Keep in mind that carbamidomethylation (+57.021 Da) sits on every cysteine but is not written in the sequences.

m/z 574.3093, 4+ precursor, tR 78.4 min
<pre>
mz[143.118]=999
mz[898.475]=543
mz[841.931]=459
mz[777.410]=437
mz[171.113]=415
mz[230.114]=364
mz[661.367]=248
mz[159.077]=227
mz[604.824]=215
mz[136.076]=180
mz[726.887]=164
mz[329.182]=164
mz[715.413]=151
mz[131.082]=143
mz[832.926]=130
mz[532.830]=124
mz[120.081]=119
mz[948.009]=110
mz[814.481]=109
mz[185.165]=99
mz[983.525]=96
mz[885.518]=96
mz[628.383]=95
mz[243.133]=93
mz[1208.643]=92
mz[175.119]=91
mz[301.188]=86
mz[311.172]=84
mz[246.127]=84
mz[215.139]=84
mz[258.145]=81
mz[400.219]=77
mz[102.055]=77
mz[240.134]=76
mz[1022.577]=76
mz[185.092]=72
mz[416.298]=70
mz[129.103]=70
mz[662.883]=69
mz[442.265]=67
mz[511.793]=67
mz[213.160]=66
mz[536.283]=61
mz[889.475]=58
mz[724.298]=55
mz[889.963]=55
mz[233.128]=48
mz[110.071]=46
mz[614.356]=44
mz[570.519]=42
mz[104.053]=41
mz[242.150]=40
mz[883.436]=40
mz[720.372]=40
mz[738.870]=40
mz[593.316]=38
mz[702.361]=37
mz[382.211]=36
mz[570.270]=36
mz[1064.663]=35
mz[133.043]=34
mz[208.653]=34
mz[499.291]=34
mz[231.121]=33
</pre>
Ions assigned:
* 175.12 = y1
* 416.30 = y3
* 208.65 = y3 2+
* 628.38 = y5
* 715.41 = y6
* 814.48 = y7
* 885.52 = y8
* 1022.58 = y9
* 511.79 = y9 2+
* 1208.64 = y11
* 604.82 = y11 2+
* 661.37 = y12 2+
* 726.89 = y13 2+
* 777.41 = y14 2+
* 841.93 = y15 2+
* 898.48 = y16 2+
* 948.01 = y17 2+
* 983.53 = y18 2+
* 171.11 = b2
* 258.15 = b3
* 329.18 = b4
* 400.22 = b5
* 499.29 = b6
* 832.93 = y15-H2O 2+
* 889.48 = y16-H2O 2+
* 889.96 = y16-NH3 2+
* 240.13 = b3-H2O
* 311.17 = b4-H2O
* 382.21 = b5-H2O
* 143.12 = a2
* 301.19 = a4
* 131.08 = int(SA-CO)
* 159.08 = int(SA)
* 185.09 = int(SP)
* 185.17 = int(VL-CO)
* 213.16 = int(VL)
* 215.14 = int(LE-CO)
* 230.11 = int(SAA)
* 242.15 = int(AAV)
* 243.13 = int(LE)
* 102.06 = imm(E)
* 104.05 = imm(M)
* 110.07 = imm(H)
First choice: AVSAAVLETMIGEHAVSPDLKR [good] or AVSAAVLETMIGEHAVSPDIKR [speculative]
Mass alone cannot separate the I and L versions.
Molecular formula: C99H168N28O32S; Calculated mass: 2293.2100 Da; Error: -0.8 ppm; Matched intensity: 84%; Cleavages seen: 17 of 21; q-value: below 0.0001

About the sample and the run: Sample details: material: tempeh; extract: SDS lysate, S-Trap tryptic peptides. The protease used was trypsin. Acquired on Orbitrap Exploris 480 with HCD.